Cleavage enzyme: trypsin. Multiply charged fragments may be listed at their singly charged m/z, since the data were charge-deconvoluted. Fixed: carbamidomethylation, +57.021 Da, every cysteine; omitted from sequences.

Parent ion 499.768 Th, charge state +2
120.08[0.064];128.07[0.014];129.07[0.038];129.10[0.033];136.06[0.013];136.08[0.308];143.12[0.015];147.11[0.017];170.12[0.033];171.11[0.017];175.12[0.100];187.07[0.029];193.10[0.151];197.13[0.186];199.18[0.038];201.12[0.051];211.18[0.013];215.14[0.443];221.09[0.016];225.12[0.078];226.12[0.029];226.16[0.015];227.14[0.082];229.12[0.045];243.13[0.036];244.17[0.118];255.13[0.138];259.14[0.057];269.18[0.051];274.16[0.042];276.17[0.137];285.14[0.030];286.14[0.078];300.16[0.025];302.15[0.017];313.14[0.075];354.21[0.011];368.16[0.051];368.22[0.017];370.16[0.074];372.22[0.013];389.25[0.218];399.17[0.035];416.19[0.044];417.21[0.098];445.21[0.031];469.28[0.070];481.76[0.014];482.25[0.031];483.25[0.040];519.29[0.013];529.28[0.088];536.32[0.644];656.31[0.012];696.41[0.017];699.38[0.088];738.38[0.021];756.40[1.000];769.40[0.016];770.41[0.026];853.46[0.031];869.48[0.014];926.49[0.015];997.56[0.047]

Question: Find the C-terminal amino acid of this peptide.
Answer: Arginine (R).

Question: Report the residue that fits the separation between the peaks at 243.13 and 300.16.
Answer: Spacing 57.03 -> glycine (G), residue mass 57.02.

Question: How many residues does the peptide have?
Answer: A total of 8 residues.

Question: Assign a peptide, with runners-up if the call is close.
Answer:
- EIGYFLTR - 99%

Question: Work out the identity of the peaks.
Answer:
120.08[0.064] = Imm-F;128.07[0.014] = unassigned;129.07[0.038] = unassigned;129.10[0.033] = unassigned;136.06[0.013] = unassigned;136.08[0.308] = Imm-Y;143.12[0.015] = internal-IG-CO;147.11[0.017] = unassigned;170.12[0.033] = unassigned;171.11[0.017] = internal-IG;175.12[0.100] = y1+;187.07[0.029] = unassigned;193.10[0.151] = internal-GY-CO;197.13[0.186] = unassigned;199.18[0.038] = unassigned;201.12[0.051] = unassigned;211.18[0.013] = unassigned;215.14[0.443] = a2+;221.09[0.016] = internal-GY;225.12[0.078] = b2-H2O+;226.12[0.029] = unassigned;226.16[0.015] = unassigned;227.14[0.082] = unassigned;229.12[0.045] = unassigned;243.13[0.036] = b2+;244.17[0.118] = unassigned;255.13[0.138] = unassigned;259.14[0.057] = y2-NH3+;269.18[0.051] = unassigned;274.16[0.042] = unassigned;276.17[0.137] = y2+;285.14[0.030] = unassigned;286.14[0.078] = unassigned;300.16[0.025] = b3+;302.15[0.017] = unassigned;313.14[0.075] = unassigned;354.21[0.011] = unassigned;368.16[0.051] = internal-GYF;368.22[0.017] = unassigned;370.16[0.074] = unassigned;372.22[0.013] = y3-NH3+;389.25[0.218] = y3+;399.17[0.035] = unassigned;416.19[0.044] = unassigned;417.21[0.098] = unassigned;445.21[0.031] = b4-H2O+;469.28[0.070] = unassigned;481.76[0.014] = unassigned;482.25[0.031] = unassigned;483.25[0.040] = unassigned;519.29[0.013] = y4-NH3+;529.28[0.088] = unassigned;536.32[0.644] = y4+;656.31[0.012] = unassigned;696.41[0.017] = unassigned;699.38[0.088] = y5+;738.38[0.021] = unassigned;756.40[1.000] = y6+;769.40[0.016] = unassigned;770.41[0.026] = unassigned;853.46[0.031] = unassigned;869.48[0.014] = unassigned;926.49[0.015] = unassigned;997.56[0.047] = unassigned